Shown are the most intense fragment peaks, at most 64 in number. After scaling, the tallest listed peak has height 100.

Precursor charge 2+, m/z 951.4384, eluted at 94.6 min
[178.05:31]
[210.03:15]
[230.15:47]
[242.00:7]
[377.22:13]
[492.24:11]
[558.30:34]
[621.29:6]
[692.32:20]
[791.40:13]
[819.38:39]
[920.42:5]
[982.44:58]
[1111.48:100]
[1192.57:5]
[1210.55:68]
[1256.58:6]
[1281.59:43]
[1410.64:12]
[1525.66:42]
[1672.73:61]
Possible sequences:
1. TKFDEAVEYC[Carbamidomethyl]TPNTAR, probability 99%
Modifications: carbamidomethylation on C10 | Calculated monoisotopic mass: 1900.8625 Da | Matched intensity: 90% | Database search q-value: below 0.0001
Ion assignments:
y5+	558.30
y7+	819.38
y8+	982.44
y9+	1111.48
y10+	1210.55
y11+	1281.59
y12+	1410.64
y13+	1525.66
y14+	1672.73
b2+	230.15
b3+	377.22
b4+	492.24
b5+	621.29
b6+	692.32
b7+	791.40
b8+	920.42

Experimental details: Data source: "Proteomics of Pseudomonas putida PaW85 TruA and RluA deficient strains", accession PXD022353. Species of origin: Pseudomonas putida KT2440. Sample conditions: strain: PaW85 (KT2440 isogenic); material: whole cells; genotype: rluA deletion; medium: M9 glucose + casamino acids; time: mid-log phase. The protease used was trypsin. Data acquired on LTQ Orbitrap XL.